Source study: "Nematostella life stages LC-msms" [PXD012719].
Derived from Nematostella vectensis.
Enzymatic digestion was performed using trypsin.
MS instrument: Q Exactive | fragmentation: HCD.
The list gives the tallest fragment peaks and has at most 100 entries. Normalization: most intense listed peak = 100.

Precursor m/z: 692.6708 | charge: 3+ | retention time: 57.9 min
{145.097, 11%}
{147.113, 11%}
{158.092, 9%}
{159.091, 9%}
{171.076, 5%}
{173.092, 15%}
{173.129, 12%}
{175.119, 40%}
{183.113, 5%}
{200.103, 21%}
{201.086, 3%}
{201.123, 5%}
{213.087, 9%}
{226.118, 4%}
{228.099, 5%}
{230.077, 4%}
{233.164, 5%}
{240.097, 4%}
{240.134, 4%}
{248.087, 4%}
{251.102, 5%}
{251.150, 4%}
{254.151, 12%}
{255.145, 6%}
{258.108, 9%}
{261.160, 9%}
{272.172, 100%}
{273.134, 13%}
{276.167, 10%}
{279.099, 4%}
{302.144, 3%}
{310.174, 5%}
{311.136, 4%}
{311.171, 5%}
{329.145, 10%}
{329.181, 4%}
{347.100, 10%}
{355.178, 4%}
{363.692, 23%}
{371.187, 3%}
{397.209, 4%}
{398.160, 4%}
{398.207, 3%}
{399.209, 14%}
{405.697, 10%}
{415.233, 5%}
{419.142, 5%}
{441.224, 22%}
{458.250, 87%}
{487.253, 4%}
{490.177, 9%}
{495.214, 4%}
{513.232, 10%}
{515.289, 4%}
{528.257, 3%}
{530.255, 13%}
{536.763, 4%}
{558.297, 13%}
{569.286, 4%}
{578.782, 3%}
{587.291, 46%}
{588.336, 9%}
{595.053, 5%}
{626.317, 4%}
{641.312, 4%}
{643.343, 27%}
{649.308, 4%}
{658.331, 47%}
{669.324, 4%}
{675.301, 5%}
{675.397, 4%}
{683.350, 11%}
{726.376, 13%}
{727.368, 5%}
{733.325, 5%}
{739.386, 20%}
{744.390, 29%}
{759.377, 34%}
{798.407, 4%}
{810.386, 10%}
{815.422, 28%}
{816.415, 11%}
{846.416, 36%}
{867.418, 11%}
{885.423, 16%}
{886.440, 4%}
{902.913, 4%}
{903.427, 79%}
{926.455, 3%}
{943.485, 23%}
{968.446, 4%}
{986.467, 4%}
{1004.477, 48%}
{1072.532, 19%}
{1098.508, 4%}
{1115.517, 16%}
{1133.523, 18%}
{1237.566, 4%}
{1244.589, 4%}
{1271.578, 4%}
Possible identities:
#1 KEASNLTAQETGSTAEPWR - 0.98
Modifications: none | Calculated mass: 2074.9920 Da | Error: -0.7 ppm | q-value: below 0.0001 | Neutral mass: 2074.991 Da | Stretches of unproven order: K1-A3, S4-N5, P17-W18
Marked peaks: 458.250 y3, 903.427 y8, 1004.477 y9, 658.331 y5, 587.291 y4, 175.119 y1, 846.416 y7, 759.377 y6, 744.390 b7, 815.422 b8, 643.343 b6, 363.692 b7-H2O++, 943.485 b9, 441.224 y3-NH3, 200.103 int. AQ, 1072.532 b10, 1133.523 y10, 1115.517 y10-H2O, 885.423 y8-H2O, 173.092 int. TA, 399.209 b8-H2O++, 530.255 b5, 726.376 b7-H2O, 145.097 int. TA-CO, 513.232 b5-NH3, 329.145 int. AQE, 258.108 int. QE, 159.091 imm. W, 158.092 y1-NH3, 727.368 b7-NH3, 311.171 b3-H2O, 986.467 y9-H2O, 240.097 int. QE-H2O, 240.134 b2-H2O, 626.317 b6-NH3, 641.312 y5-NH3, 569.286 y4-H2O, 311.136 int. AQE-H2O, 329.181 b3, 536.763 b10++, 798.407 b8-NH3, 201.086 int. EA, 371.187 y6-H2O++, 926.455 b9-NH3, 528.257 b10-NH3++, 398.207 b4-H2O, 578.782 b11-NH3++